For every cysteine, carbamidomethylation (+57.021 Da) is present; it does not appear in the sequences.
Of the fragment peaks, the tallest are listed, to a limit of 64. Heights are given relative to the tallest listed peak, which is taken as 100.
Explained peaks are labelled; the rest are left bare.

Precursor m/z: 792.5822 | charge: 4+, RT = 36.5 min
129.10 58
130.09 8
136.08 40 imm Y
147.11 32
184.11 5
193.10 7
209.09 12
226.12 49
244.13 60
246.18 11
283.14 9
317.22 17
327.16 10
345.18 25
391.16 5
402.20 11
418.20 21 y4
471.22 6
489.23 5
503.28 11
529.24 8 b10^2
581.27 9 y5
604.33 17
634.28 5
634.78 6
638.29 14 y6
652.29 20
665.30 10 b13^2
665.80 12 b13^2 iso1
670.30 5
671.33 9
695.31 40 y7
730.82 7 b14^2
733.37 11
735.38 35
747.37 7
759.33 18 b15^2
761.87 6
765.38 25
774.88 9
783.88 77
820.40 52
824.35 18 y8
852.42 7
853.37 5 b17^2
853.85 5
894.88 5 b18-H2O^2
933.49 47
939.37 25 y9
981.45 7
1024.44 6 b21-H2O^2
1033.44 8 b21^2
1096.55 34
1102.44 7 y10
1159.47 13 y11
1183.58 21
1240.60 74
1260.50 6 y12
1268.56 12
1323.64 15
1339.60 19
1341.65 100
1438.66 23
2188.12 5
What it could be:
* LPGHHDQSGQSQGMGMGTTTGYDEGGYGGER: fairly confident
Share of listed intensity explained: 22%; Backbone bonds with an ion: 14 of 30; Protein: (rape) hypothetical protein (DARMORV10_C09P11940.1, A0A816IQU4); Residues: 129-159; Organism: Brassica napus; Neutral mass: 3166.300 Da; Residues whose order the peaks leave open: L1-Q10, S11-G13, M16-G17, G28-R31
Likely interfering peptide: DKTGSYLSETGEAVK, 2+, precursor 792.89. Ions: y1 147.11, b2 244.13, y2 246.18, y3 317.22, b3 345.18, b4 402.20, b5 489.23, y5 503.28, y6 604.33, b6 652.29, y7 733.37, b7 765.38, y8 820.40, y9 933.49, b9 981.45, y10 1096.55, y11 1183.58, y12 1240.60, b12 1268.56, b13 1339.60, y13 1341.65, b14 1438.66

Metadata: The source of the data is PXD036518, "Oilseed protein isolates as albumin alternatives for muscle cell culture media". Conditions of this sample: organism: Brassica napus; material: rapeseed protein isolate; extract: alkaline extraction, acid precipitation, soluble at pH 7.2, ultrafiltration 3 kDa. Digestion: trypsin. MS2 spectra: HCD, acquired on Orbitrap Exploris 480.